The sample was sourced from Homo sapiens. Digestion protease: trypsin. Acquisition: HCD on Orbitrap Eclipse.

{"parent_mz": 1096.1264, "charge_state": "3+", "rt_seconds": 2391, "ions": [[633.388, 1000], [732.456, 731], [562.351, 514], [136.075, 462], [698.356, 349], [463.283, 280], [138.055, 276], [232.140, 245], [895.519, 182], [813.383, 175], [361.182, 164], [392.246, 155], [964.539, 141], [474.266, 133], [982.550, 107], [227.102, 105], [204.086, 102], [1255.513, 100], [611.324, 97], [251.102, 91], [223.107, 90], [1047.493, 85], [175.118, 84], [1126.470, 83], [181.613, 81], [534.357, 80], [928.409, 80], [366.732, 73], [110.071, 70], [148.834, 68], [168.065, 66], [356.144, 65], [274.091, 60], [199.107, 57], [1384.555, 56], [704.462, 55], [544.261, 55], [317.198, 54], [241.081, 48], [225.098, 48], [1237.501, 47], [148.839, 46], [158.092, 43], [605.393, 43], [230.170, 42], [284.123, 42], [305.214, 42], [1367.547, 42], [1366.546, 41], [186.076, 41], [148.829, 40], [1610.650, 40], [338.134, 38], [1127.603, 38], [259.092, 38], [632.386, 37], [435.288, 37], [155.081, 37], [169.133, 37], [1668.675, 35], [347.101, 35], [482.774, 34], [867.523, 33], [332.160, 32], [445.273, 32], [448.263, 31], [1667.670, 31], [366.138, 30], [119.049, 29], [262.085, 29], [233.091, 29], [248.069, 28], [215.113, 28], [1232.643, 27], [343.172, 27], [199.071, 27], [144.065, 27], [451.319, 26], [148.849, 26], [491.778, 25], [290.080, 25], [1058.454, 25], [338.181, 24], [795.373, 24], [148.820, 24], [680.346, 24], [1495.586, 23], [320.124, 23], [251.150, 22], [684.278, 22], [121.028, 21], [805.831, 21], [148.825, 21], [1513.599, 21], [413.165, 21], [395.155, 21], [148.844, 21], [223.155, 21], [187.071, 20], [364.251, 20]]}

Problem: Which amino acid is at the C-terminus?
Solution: Arginine (R)

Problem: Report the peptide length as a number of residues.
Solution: Residue count: 26.

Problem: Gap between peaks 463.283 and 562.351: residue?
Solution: The difference is 99.068, which corresponds to valine (V), residue mass 99.068.

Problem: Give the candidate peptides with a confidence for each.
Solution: [TMTpro]-SAVAVYSYSC[Carbamidomethyl]EGPEEES[Phospho]EDDSHLEGR
Confidence: 99%

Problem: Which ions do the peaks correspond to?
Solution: 110.071 [immonium H], 136.075 [immonium Y], 155.081 [int(GP)], 158.092 [y(1)-NH3], 175.118 [y(1)], 187.071 [int(EG)], 199.107 [int(PE-CO)], 215.113 [y(2)-NH3], 223.107 [int(YS-CO)], 223.155 [int(HL-CO)], 225.098 [int(SH)], 227.102 [int(PE)], 232.140 [y(2)], 233.091 [int(YS-H2O)], 241.081 [int(EE-H2O)], 248.069 [int(SC[Carbamidomethyl])], 251.102 [int(YS)], 251.150 [int(HL)], 259.092 [int(EE)], 262.085 [int(C[Carbamidomethyl]E-CO)], 284.123 [int(EGP)], 290.080 [int(C[Carbamidomethyl]E)], 305.214 [whole tag], 320.124 [int(SYS-H2O)], 338.134 [int(SYS)], 338.181 [int(SHL)], 343.172 [y(3)-H2O], 347.101 [int(C[Carbamidomethyl]EG)], 356.144 [int(PEE)], 361.182 [y(3)], 364.251 [a(1)], 392.246 [b(1)], 413.165 [int(EGPE)], 435.288 [a(2)], 445.273 [b(2)-H2O], 463.283 [b(2)], 474.266 [y(4)], 534.357 [a(3)], 562.351 [b(3)], 605.393 [a(4)], 611.324 [y(5)], 633.388 [b(4)], 680.346 [y(6)-H2O], 698.356 [y(6)], 704.462 [a(5)], 732.456 [b(5)], 795.373 [y(7)-H2O], 805.831 [y(14)-H3PO4 2+], 813.383 [y(7)], 867.523 [a(6)], 895.519 [b(6)], 928.409 [y(8)], 964.539 [b(7)-H2O], 982.550 [b(7)], 1126.470 [y(10)-H3PO4], 1127.603 [b(8)-H2O], 1232.643 [b(9)], 1255.513 [y(11)-H3PO4], 1384.555 [y(12)-H3PO4], 1513.599 [y(13)-H3PO4], 1610.650 [y(14)-H3PO4], 1667.670 [y(15)-H3PO4], 1668.675 [y(15)-H3PO4 isotope]

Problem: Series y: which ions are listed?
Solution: y1, y2, y3, y4, y5, y6, y7 and y8.

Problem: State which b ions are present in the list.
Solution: b1, b2, b3, b4, b5, b6, b7 and b9.

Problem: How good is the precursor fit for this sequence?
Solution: Error in ppm: -1.3 (calculated m/z 1096.1279).

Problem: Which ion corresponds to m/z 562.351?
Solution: The ion observed at m/z 562.351 is b(3). It represents the first 3 residues (SAV), charge 1+.